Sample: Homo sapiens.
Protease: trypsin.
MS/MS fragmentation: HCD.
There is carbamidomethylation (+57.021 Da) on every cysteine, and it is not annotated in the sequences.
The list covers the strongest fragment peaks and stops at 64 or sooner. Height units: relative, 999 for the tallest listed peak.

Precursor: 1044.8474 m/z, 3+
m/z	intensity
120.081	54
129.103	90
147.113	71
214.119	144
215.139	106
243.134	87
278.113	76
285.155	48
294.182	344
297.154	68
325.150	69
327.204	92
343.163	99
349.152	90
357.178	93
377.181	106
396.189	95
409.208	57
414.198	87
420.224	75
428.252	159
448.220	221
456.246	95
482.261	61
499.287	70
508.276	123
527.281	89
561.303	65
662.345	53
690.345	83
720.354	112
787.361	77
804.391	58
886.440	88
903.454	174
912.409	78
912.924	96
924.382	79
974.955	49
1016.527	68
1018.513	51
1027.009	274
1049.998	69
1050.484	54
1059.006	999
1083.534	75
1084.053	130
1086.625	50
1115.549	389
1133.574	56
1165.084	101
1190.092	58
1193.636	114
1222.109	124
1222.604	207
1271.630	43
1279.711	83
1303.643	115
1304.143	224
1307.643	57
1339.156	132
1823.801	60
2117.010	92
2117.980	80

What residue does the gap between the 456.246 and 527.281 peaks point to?
The separation is 71.035, consistent with alanine (A) at residue mass 71.037.

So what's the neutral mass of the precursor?
The expression (m/z − 1.00728) × 3 evaluates to 3131.520 Da.

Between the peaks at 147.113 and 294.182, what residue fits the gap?
The gap is 147.069, which matches phenylalanine (F), residue mass 147.068.

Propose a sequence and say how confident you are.
1. LEGGVAYNVIPATM(ox)SASFDFRVAPDVDFK: secure

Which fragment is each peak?
imm F = 120.08, y1-H2O = 129.10, y1 = 147.11, int(NV) = 214.12, a2 = 215.14, b2 = 243.13, int(YN) = 278.11, int(GGVA) = 285.16, y2 = 294.18, int(NVI) = 327.20, int(EGGV) = 343.16, int(AYN) = 349.15, b4 = 357.18, int(YNV) = 377.18, y3 = 409.21, a5 = 428.25, int(VAYN) = 448.22, b5 = 456.25, a6 = 499.29, y4 = 508.28, b6 = 527.28, b7 = 690.35, y6 = 720.35, b8-NH3 = 787.36, b8 = 804.39, b9-NH3 = 886.44, b9 = 903.45, y17²⁺ = 974.96, y19-CH4SO²⁺ = 1027.01, y19-H2O²⁺ = 1050.00, y19-NH3²⁺ = 1050.48, y19²⁺ = 1059.01, y20²⁺ = 1115.55, y21²⁺ = 1165.08, y10 = 1193.64, y22²⁺ = 1222.11, y22²⁺ M+1 = 1222.60, y23-CH4SO²⁺ = 1271.63, y23²⁺ = 1303.64, b25-H2O²⁺ = 1304.14, y24²⁺ = 1339.16, y19 = 2117.01

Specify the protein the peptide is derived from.
Aminoacylase-1 (ACY1, Q03154), residues 256 to 284.

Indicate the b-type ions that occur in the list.
b2, b4, b5, b6, b7, b8 and b9.